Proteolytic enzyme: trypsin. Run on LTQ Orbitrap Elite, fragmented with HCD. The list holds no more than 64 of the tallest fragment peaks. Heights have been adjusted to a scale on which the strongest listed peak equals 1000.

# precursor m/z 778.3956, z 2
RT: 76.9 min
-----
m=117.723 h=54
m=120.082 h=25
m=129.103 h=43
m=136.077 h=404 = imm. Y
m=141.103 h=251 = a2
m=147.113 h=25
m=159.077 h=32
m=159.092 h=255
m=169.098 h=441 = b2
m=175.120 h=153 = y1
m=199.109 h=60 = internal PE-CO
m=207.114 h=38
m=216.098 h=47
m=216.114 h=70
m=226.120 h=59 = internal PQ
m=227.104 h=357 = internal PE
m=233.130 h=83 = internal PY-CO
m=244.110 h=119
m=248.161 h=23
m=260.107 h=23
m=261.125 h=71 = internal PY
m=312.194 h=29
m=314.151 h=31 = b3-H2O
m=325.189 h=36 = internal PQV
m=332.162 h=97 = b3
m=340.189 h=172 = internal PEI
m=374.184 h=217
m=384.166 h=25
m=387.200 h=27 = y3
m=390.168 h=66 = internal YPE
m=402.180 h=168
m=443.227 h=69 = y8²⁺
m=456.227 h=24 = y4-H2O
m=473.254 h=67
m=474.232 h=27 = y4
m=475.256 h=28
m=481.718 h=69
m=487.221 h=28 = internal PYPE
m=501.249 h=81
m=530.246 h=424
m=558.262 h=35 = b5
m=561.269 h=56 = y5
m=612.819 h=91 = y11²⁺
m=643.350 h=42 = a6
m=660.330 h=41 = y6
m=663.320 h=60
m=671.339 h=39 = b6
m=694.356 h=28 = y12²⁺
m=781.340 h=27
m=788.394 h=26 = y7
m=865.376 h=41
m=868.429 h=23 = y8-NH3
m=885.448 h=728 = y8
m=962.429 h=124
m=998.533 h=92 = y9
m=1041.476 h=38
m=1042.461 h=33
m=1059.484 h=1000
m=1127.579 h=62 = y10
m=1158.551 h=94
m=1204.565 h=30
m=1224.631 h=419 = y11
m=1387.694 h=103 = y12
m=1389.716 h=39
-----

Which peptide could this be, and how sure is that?
- APYPEIPQVSSPDR | confident

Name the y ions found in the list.
y1, y3, y4, y5, y6, y7, y8, y9, y10, y11 and y12.

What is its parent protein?
Small ribosomal subunit protein uS5m (CAALFM_C110470WA, A0A1D8PEV9), residues 115 to 128.

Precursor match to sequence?
Theoretical m/z 778.3912; mass error +5.7 ppm.

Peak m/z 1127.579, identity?
Assignment for m/z 1127.579: y10, i.e. the last 10 residues (EIPQVSSPDR), charge 1+.